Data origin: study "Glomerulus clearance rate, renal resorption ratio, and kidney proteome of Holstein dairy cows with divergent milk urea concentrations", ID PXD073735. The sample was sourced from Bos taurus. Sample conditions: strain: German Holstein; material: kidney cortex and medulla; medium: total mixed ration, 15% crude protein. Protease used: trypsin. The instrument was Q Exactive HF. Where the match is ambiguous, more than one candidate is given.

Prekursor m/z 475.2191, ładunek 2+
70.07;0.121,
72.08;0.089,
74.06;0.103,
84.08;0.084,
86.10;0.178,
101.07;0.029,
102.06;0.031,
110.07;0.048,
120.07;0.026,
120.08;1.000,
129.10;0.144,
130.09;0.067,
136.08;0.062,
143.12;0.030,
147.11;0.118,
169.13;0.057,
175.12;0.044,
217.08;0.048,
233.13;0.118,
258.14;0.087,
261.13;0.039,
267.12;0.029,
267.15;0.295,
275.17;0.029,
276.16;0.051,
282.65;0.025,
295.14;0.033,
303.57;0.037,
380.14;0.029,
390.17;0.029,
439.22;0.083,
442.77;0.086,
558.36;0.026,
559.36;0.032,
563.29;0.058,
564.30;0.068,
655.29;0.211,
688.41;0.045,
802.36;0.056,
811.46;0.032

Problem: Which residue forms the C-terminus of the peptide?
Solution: Lysine, i.e. K.

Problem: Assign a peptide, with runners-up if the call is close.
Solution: FFSEYEK, probability 0.99

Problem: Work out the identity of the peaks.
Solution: immonium K-NH3 84.08; immonium E 102.06; immonium F 120.08; y1-H2O 129.10; y1-NH3 130.09; immonium Y 136.08; y1 147.11; int SE 217.08; y2-H2O 258.14; a2 267.15; y2 276.16; b2 295.14; int SEY 380.14; y3 439.22; y5 655.29; y6 802.36